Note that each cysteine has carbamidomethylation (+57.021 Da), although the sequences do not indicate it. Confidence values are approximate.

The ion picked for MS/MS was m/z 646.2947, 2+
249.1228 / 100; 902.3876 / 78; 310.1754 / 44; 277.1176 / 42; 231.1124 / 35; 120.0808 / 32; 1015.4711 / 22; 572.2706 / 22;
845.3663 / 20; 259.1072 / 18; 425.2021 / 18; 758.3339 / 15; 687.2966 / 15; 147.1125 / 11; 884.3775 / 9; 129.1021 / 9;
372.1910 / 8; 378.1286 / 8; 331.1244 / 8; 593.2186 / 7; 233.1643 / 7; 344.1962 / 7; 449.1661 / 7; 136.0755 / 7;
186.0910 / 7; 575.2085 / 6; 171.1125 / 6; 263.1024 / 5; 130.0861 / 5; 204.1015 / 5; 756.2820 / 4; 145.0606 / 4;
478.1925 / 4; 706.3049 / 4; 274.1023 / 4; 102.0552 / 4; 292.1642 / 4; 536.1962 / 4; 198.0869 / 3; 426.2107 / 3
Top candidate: EFIGSADFDYK
Estimated probability: 0.99
Not ruled out: none in contention
Molecular formula: C60H82N12O20
Intensity explained: 84%
Bond coverage: 9 of 10
Protein: Outer membrane protein (PBR_0332, D8DXY3)
Position in protein: 458-468
Measured neutral mass: 1290.575 Da
Order not shown by the fragments: E1-F2
Explained peaks:
m/z 147.1125: y1
m/z 310.1754: y2
m/z 425.2021: y3
m/z 572.2706: y4
m/z 687.2966: y5
m/z 758.3339: y6
m/z 845.3663: y7
m/z 902.3876: y8
m/z 1015.4711: y9
m/z 277.1176: b2
m/z 129.1021: y1-H2O
m/z 130.0861: y1-NH3
m/z 292.1642: y2-H2O
m/z 884.3775: y8-H2O
m/z 259.1072: b2-H2O
m/z 372.1910: b3-H2O
m/z 102.0552: a1
m/z 249.1228: a2
m/z 145.0606: int(GS)
m/z 171.1125: int(IG)
m/z 263.1024: int(DF)
m/z 274.1023: int(SAD)
m/z 331.1244: int(GSAD)
m/z 378.1286: int(DFD)
m/z 449.1661: int(ADFD)
m/z 120.0808: imm F
m/z 136.0755: imm Y

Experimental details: The specimen is from Segatella baroniae B14. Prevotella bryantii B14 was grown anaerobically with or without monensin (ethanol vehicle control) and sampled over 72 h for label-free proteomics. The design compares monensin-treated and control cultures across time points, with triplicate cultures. Recorded for this sample: strain: B14; material: cells; medium: M2-B. The digest was prepared with trypsin. Tandem mass spectra were obtained on Q Exactive HF by means of HCD fragmentation.